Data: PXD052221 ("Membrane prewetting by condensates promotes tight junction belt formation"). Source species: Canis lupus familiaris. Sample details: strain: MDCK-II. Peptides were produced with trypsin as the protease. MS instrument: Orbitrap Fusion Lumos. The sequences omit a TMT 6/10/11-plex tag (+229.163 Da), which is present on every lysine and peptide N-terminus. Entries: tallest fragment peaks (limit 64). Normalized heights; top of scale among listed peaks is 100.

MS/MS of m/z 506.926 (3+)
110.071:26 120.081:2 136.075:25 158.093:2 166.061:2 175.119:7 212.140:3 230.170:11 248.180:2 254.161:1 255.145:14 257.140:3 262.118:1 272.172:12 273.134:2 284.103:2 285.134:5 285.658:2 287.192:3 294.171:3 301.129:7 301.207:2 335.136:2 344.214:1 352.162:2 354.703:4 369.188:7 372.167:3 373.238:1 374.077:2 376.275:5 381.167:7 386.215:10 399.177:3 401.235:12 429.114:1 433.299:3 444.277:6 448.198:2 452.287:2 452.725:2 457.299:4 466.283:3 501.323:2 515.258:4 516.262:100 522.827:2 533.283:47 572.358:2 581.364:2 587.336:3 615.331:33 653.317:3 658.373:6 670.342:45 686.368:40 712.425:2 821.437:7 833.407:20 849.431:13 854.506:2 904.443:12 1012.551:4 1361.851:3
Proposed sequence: no peptide assigned
Measured neutral mass: 1517.756 Da